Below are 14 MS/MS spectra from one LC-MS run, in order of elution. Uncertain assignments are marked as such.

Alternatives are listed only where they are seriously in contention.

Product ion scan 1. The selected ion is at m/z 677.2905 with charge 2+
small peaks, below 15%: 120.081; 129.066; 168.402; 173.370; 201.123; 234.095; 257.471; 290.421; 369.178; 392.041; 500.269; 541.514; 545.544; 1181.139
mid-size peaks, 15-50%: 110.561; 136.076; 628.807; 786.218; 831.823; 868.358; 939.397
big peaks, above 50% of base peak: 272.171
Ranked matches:
1. EGDIASC(cam)YADPR, 90%
Matched peaks:
m/z 272.171: y2
m/z 136.076: immonium Y
m/z 939.397: y8
m/z 868.358: y7

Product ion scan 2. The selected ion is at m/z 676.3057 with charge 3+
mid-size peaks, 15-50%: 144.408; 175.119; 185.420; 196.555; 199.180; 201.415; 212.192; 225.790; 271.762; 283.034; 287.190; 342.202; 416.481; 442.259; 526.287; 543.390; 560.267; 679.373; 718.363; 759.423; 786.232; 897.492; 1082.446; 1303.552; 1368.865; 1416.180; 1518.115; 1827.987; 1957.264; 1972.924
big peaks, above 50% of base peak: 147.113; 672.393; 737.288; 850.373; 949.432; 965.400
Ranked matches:
1. ARGQGTFC(cam)AIDIC(cam)DDATR, 90%
Matched peaks:
m/z 737.288: y6
m/z 965.400: y8
m/z 949.432: b9
m/z 850.373: y7
m/z 718.363: b7
m/z 342.202: internal-IDI
m/z 175.119: y1

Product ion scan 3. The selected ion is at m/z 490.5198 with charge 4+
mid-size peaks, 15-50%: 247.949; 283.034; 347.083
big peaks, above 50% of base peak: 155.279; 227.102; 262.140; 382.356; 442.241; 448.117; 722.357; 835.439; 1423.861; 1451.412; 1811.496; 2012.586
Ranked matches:
1. GHRIEEIPEVPLVVEDK, 60%
Matched peaks:
m/z 835.439: b7
m/z 262.140: y2
m/z 722.357: b6

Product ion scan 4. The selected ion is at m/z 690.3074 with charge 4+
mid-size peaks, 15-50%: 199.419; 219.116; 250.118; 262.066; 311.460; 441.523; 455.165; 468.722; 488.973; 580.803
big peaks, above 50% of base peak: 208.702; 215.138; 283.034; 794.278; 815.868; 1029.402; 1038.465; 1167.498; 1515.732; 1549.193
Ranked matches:
1. KC(cam)DEM(ox)GGIPYHINVVNYMNEC(cam)AK, 60%
Matched peaks:
m/z 1167.498: b10
m/z 815.868: b14^2
m/z 794.278: b7
m/z 1029.402: y8

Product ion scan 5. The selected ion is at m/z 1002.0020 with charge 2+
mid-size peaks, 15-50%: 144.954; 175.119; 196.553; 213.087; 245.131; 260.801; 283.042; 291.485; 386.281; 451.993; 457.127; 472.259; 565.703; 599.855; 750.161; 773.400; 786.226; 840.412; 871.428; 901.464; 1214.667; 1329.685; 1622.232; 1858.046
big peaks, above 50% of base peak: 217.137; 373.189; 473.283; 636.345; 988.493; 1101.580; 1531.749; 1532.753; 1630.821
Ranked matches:
1. MLQVSDDLLSQHYGQLR, 99%
Matched peaks:
m/z 373.189: b3
m/z 1532.753: y13 M+1
m/z 988.493: y8
m/z 1531.749: y13
m/z 1101.580: y9
m/z 217.137: a2
m/z 1630.821: y14
m/z 636.345: y5
m/z 473.283: y4
m/z 773.400: y6
m/z 1214.667: y10
m/z 901.464: y7
m/z 245.131: b2
m/z 871.428: y15-NH3^2
m/z 1329.685: y11
m/z 175.119: y1
m/z 472.259: b4

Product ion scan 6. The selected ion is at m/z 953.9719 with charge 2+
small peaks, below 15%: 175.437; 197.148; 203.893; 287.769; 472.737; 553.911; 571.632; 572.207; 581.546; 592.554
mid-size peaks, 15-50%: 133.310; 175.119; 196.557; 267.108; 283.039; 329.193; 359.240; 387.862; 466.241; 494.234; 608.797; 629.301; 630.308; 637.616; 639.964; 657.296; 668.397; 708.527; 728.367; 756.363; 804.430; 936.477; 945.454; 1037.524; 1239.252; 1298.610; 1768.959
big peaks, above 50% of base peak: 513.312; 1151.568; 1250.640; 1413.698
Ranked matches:
1. LNEHYVNTSDFLDAIR, 90%
Matched peaks:
m/z 1151.568: y10
m/z 1250.640: y11
m/z 1413.698: y12
m/z 657.296: b5
m/z 1037.524: y9
m/z 175.119: y1
m/z 936.477: y8
m/z 359.240: y3
m/z 267.108: internal-EH
m/z 494.234: b4
m/z 756.363: b6
m/z 945.454: prec-NH3^2
m/z 629.301: a5
m/z 728.367: a6
m/z 466.241: a4

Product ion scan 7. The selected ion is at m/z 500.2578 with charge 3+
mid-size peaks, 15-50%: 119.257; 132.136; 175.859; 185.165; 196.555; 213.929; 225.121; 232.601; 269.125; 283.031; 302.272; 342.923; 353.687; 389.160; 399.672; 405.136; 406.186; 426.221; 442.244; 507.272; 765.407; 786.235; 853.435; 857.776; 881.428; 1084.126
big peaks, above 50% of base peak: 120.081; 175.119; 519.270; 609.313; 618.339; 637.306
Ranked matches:
1. ERFGFPFVIC(cam)AR, 99%
Matched peaks:
m/z 519.270: y4
m/z 618.339: y5
m/z 120.081: immonium F
m/z 637.306: b5
m/z 609.313: a5
m/z 175.119: y1
m/z 406.186: y3
m/z 881.428: b7
m/z 765.407: y6
m/z 853.435: a7
m/z 389.160: y3-NH3
m/z 269.125: b2-NH3

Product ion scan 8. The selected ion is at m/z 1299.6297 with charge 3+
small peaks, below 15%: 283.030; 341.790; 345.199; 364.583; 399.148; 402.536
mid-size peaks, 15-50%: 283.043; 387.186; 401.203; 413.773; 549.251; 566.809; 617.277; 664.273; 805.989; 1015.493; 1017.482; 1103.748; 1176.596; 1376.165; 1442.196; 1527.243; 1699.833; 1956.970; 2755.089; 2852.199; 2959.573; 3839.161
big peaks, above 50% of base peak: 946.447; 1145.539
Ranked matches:
1. VASELESEGLMAEEAPAVQAQQQELLGAAPGKDEADSK, 60%
Matched peaks:
m/z 946.447: y9
m/z 1145.539: y12
m/z 1017.482: y10
m/z 1015.493: b10
m/z 401.203: internal-ASEL
m/z 1376.165: y27^2
m/z 664.273: y6
m/z 387.186: b4
m/z 549.251: y5

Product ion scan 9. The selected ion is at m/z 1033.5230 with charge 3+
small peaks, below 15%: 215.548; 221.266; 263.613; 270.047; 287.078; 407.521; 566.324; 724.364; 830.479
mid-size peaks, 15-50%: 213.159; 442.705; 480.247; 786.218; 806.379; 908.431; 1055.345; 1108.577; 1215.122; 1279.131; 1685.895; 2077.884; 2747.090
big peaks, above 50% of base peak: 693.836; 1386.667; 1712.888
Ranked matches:
1. VLAEEEPDLRVLNYAPGPLDTAMQTEAR, 60%
Matched peaks:
m/z 1386.667: y13
m/z 693.836: y13^2
m/z 1712.888: b15
m/z 213.159: b2
m/z 806.379: y7
m/z 1108.577: y20^2
m/z 1279.131: y23^2
m/z 480.247: internal-PGPLD

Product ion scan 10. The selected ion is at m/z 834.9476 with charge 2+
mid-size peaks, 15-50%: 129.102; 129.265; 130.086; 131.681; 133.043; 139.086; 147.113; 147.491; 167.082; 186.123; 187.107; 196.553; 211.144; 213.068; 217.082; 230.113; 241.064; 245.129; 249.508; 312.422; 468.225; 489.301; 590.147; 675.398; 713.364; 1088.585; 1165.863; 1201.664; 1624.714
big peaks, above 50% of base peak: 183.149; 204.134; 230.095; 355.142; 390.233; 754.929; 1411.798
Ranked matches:
1. C(cam)PPLLEDELLVSVGK, 99%
Matched peaks:
m/z 390.233: y4
m/z 183.149: internal-PL-CO
m/z 754.929: y14^2
m/z 230.095: a2
m/z 204.134: y2
m/z 1411.798: y13
m/z 355.142: b3
m/z 133.043: a1
m/z 1088.585: y10
m/z 129.102: y1-H2O
m/z 186.123: y2-H2O
m/z 489.301: y5
m/z 1201.664: y11
m/z 187.107: y2-NH3
m/z 147.113: y1
m/z 211.144: internal-PL
m/z 468.225: b4
m/z 130.086: y1-NH3

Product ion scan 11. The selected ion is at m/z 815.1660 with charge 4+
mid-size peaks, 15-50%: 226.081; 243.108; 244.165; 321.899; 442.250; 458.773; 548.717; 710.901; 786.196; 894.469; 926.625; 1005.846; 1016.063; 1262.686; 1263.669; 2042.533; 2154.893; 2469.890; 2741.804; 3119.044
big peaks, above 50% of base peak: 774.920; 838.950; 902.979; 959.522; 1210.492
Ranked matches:
1. QNPYAC(cam)HENLLLQQETAAVRDELLLYR, 90%
Matched peaks:
m/z 838.950: y14^2
m/z 1210.492: b10-NH3
m/z 959.522: y16^2
m/z 774.920: y13^2
m/z 902.979: y15^2
m/z 1005.846: y25^3
m/z 1016.063: y17^2
m/z 1262.686: y21^2
m/z 894.469: y15-NH3^2
m/z 548.717: b9-H2O^2
m/z 226.081: b2-NH3
m/z 243.108: b2

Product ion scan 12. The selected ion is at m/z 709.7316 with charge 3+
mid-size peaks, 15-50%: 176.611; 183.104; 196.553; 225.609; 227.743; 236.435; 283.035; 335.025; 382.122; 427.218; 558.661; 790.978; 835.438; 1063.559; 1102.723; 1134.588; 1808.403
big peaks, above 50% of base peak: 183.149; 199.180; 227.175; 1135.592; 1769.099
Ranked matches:
1. LLQPISEVIAEVQQFREK, 60%
Matched peaks:
m/z 199.180: a2
m/z 227.175: b2
m/z 835.438: y6
m/z 427.218: internal-PISE
m/z 1134.588: y9
m/z 1063.559: y8

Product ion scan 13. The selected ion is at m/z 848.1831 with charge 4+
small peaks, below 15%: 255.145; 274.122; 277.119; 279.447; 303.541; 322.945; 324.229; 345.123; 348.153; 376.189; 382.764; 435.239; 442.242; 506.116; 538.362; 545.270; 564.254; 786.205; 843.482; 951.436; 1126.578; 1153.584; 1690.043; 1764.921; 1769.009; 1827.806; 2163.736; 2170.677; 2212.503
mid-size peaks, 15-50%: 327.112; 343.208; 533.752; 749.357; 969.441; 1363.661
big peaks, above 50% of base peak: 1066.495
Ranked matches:
1. ILPLLTENQDGLAFEVIC(cam)PSIPGYGFSDAPR, 60%
Matched peaks:
m/z 1066.495: y10
m/z 327.112: internal-C(cam)PS-H2O
m/z 969.441: y9
m/z 749.357: y7
m/z 343.208: y3
m/z 533.752: y10^2
m/z 1363.661: y13
m/z 277.119: internal-FE
m/z 255.145: y2-NH3
m/z 545.270: y5
m/z 951.436: y9-H2O
m/z 274.122: internal-IC(cam)
m/z 376.189: internal-FEV
m/z 324.229: b3
m/z 348.153: internal-AFE
m/z 345.123: internal-C(cam)PS

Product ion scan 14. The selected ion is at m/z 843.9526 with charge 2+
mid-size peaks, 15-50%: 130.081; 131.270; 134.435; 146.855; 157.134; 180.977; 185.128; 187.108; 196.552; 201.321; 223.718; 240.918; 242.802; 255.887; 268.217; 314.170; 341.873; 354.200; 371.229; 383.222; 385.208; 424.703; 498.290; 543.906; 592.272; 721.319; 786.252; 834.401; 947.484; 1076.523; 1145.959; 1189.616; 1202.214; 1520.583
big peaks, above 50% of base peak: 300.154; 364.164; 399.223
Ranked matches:
1. ALDVVIELLEDIGC(cam)K, 99%
Matched peaks:
m/z 300.154: b3
m/z 364.164: y3
m/z 399.223: b4
m/z 1189.616: y10
m/z 371.229: a4
m/z 947.484: y8
m/z 157.134: a2
m/z 498.290: b5
m/z 314.170: internal-DVV
m/z 834.401: y7
m/z 592.272: y5
m/z 1076.523: y9
m/z 185.128: b2
m/z 721.319: y6

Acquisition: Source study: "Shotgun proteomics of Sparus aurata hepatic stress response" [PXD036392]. Species sampled: Sparus aurata. Sample details: material: liver; trial: net handling; time: 45 days. Peptides were produced with trypsin as the protease. Instrument | Q Exactive.